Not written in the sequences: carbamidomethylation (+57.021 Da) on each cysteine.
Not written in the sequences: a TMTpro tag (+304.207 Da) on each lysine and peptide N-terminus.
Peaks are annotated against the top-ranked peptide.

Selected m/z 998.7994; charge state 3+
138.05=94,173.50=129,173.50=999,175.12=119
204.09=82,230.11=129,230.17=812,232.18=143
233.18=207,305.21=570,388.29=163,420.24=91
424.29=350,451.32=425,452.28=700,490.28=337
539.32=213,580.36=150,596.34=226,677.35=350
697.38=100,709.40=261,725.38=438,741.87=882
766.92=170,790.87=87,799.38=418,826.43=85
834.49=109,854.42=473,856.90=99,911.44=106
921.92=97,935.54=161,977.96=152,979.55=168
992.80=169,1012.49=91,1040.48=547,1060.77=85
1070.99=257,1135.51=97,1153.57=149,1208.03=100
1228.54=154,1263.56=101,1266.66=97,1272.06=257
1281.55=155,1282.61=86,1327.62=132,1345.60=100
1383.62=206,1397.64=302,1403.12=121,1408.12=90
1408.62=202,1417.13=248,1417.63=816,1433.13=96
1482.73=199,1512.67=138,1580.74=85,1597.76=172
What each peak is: 305.21 (intact tag) | 424.29 (a1) | 451.32 (y1) | 452.28 (b1) | 490.28 (y5²⁺) | 539.32 (b2) | 580.36 (y2) | 596.34 (b3) | 677.35 (y9²⁺) | 697.38 (a4) | 709.40 (y3) | 725.38 (b4) | 741.87 (y10²⁺) | 790.87 (y11-NH3²⁺) | 799.38 (y11²⁺) | 826.43 (a5) | 854.42 (b5) | 856.90 (y12²⁺) | 911.44 (b6) | 977.96 (y14²⁺) | 979.55 (y5) | 992.80 (prec-H2O³⁺) | 1012.49 (a7) | 1040.48 (b7) | 1070.99 (y16²⁺) | 1135.51 (y17²⁺) | 1153.57 (b8) | 1208.03 (b19²⁺) | 1228.54 (y19²⁺) | 1266.66 (y8) | 1272.06 (y20²⁺) | 1282.61 (b9) | 1397.64 (b10) | 1482.73 (y10) | 1512.67 (b11) | 1580.74 (y11-NH3) | 1597.76 (y11)
Assignment: FSGEEGEIEDDESGTENREEK [0.99]
Mods: only the fixed ones; Share of listed intensity explained: 62%; Bonds covered: 17 of 20; Protein: Thyroid hormone receptor-associated protein 3 (Thrap3, Q5M7V8); Position in protein: 923-943; Organism: Rattus norvegicus; Precursor neutral mass: 2993.376 Da

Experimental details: The sample was sourced from Rattus norvegicus. Conditions of this sample: material: whole brain. The protease here was trypsin. Fragmentation was carried out by HCD, with Orbitrap Fusion as the instrument.